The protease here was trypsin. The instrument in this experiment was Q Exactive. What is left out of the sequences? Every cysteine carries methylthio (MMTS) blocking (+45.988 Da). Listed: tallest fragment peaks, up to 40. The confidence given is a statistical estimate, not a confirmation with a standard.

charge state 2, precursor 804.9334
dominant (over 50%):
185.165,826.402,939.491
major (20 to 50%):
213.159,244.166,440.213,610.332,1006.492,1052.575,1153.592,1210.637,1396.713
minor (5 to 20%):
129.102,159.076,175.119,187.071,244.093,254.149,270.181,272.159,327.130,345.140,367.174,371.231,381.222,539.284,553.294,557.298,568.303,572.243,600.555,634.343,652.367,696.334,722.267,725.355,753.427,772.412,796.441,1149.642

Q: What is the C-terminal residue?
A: K, lysine.

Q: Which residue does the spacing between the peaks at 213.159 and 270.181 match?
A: A gap of 57.022 fits glycine (G), residue mass 57.021.

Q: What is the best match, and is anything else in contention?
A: VIGEGTIITDTQHPK (0.99)

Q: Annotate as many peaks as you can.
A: 185.17 is a2 | 939.49 is y8 | 826.40 is y7 | 213.16 is b2 | 1396.71 is y13 | 244.17 is y2 | 1052.58 is y9 | 1210.64 is y11 | 610.33 is y5 | 381.22 is y3 | 270.18 is b3 | 129.10 is y1-H2O | 725.36 is y6 | 327.13 is internal DTQ-H2O | 345.14 is internal DTQ | 539.28 is b6-H2O | 568.30 is y10-H2O++ | 244.09 is internal GEG | 254.15 is internal GTI-H2O | 652.37 is b7-H2O | 557.30 is b6 | 187.07 is internal GE | 367.17 is internal TQH | 159.08 is internal GT | 272.16 is internal GTI

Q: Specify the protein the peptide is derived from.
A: LOW QUALITY PROTEIN: titin (LOC103524768, A0A3Q0IN52), residues 2332 to 2346.